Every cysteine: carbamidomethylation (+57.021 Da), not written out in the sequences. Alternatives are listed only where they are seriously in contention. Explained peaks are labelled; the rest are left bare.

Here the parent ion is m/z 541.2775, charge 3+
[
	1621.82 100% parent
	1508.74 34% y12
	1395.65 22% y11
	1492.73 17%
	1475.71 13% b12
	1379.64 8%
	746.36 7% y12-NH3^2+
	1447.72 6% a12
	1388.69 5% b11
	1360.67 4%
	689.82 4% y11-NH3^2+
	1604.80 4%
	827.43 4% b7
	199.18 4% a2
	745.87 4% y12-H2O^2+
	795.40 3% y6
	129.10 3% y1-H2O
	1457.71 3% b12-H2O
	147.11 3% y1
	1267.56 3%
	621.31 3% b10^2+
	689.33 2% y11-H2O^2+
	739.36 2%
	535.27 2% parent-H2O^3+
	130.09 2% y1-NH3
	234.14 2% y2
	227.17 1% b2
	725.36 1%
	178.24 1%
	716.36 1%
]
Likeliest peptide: ILGREEEEREFSK (confidence 99%)
PTMs: none; Theoretical neutral mass: 1620.8107 Da; Intensity explained: 84%; Bond coverage: 6 of 12; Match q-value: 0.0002; Protein: Non-lysosomal glucosylceramidase (LOC113497787, A0A7E5VY89); Organism: Trichoplusia ni; Precursor neutral mass: 1620.811 Da

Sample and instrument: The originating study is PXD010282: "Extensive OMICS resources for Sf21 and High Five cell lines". The study covers Spodoptera frugiperda and Trichoplusia ni. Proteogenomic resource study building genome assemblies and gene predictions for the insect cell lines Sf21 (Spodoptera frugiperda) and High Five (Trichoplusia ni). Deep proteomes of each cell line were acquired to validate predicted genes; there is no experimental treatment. The sample: strain: High Five; material: cells; extract: tryptic peptides, high pH reversed-phase prefractionated; method: MaxQuant Andromeda peak list, HCD FTMS. Enzymatic digestion was performed using trypsin. Fragment peaks have been charge-reduced to 1+ wherever their charge could be determined.